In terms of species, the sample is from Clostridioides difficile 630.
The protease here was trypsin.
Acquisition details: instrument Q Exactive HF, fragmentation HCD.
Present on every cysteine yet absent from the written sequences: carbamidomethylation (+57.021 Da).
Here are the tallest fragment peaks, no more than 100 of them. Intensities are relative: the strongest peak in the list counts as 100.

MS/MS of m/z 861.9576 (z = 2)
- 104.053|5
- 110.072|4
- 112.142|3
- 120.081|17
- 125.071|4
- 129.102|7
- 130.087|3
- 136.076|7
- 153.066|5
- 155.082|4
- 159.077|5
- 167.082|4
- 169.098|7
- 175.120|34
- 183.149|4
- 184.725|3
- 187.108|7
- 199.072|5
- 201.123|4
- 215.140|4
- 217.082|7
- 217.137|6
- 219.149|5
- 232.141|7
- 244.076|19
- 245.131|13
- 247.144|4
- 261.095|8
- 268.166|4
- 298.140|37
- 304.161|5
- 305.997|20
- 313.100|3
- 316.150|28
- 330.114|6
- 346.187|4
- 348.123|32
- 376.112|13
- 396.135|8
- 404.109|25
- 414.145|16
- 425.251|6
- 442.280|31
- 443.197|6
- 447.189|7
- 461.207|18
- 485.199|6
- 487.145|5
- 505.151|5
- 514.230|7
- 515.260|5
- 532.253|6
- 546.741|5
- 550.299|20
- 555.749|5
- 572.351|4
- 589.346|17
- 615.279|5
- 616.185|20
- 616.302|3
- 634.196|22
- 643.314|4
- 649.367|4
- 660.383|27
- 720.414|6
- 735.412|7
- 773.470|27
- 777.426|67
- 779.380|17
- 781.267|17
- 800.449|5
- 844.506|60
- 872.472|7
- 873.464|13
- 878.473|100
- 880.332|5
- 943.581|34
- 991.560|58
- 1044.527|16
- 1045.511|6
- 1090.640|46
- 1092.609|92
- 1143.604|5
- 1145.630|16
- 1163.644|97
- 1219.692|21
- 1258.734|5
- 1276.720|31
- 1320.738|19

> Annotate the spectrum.
175.120 → y1 +R
304.161 → y2 +E
550.299 → y4 +FV
649.367 → y5 +V
720.414 → y6 +A
777.426 → y7 +G
878.473 → y8 +T
991.560 → y9 +L
1092.609 → y10 +T
1163.644 → y11 +A
1276.720 → y12 +L
187.108 → b2 +VS
316.150 → b3 +E
447.189 → b4 +M
1145.630 → y11-H2O
1258.734 → y12-H2O
169.098 → b2-H2O
298.140 → b3-H2O
159.077 → int. TG
199.072 → int. SE-H2O
215.140 → int. TL
217.082 → int. SE
217.137 → int. ML-CO
219.149 → int. VF-CO
245.131 → int. ML
247.144 → int. VF
330.114 → int. SEM-H2O
348.123 → int. SEM
461.207 → int. SEML
104.053 → immonium M
120.081 → immonium F

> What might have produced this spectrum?
VSEMLATLTGAVFVER (confidence 99%)

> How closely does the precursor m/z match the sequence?
Theory gives m/z 861.9584; the error is then -0.9 ppm.

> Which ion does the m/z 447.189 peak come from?
m/z 447.189 corresponds to b4, i.e. the first 4 residues (VSEM), charge 1+.